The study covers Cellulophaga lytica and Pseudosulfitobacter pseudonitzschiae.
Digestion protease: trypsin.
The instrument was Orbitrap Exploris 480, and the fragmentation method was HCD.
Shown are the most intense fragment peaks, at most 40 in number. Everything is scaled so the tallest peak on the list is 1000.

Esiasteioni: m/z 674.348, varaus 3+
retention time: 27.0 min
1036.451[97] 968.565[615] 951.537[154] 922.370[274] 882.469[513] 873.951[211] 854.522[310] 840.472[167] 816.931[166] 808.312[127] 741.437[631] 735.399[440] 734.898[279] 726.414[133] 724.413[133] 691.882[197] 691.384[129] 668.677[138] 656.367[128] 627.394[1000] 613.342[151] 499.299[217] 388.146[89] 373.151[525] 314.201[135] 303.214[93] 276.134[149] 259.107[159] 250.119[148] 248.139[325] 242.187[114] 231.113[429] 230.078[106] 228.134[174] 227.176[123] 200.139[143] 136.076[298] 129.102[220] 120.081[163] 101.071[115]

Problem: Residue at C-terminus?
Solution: The residue is lysine (K).

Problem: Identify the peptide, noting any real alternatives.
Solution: QFNYSADNINLNPNIRK (99%)

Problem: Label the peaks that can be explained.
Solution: y(5) at 627.394 | y(6) at 741.437 | y(8) at 968.565 | b(3)-NH3 at 373.151 | y(13)++ isotope at 735.399 | a(2) at 248.139 | y(7) at 854.522 | immonium Y at 136.076 | y(13)++ at 734.898 | b(8)-H2O at 922.370 | y(1)-H2O at 129.102 | y(12)++ isotope at 691.882 | int. NI at 228.134 | immonium F at 120.081 | b(2)-NH3 at 259.107 | y(8)-NH3 at 951.537 | b(2) at 276.134 | y(3)-NH3++ at 200.139 | y(5)++ at 314.201 | y(6)-NH3 at 724.413 | y(12)++ at 691.384 | a(1) at 101.071 | int. DN at 230.078 | y(2) at 303.214 | int. SADN at 388.146

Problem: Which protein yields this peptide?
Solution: Glutamate dehydrogenase (Celly_1161, F0RFP1, Cellulophaga lytica), residues 20 to 36.